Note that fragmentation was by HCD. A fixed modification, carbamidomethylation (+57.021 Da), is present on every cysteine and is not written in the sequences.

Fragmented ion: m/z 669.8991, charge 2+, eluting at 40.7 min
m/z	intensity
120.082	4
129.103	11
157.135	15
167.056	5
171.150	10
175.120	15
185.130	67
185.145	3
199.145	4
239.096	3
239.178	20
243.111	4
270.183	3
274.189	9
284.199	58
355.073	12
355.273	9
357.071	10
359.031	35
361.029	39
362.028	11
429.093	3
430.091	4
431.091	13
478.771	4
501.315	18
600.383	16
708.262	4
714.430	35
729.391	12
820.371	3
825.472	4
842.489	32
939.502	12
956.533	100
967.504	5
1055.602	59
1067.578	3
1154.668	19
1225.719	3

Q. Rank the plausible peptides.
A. IAVVNQNVNLVR
Conf.: secure

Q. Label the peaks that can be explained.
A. 157.135 a2+, 171.150 internal VV-CO, 175.120 y1+, 185.130 b2+, 199.145 internal VV, 243.111 internal NQ, 270.183 internal AVV, 274.189 y2+, 284.199 b3+, 478.771 y8++, 501.315 y4+, 600.383 y5+, 714.430 y6+, 842.489 y7+, 939.502 y8-NH3+, 956.533 y8+, 1055.602 y9+, 1154.668 y10+, 1225.719 y11+

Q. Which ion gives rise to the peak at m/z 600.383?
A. The ion y5+ accounts for m/z 600.383: the last 5 residues (VNLVR), charge 1+.

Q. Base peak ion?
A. m/z 956.533 is due to y8+, that is, the last 8 residues (NQNVNLVR), charge 1+.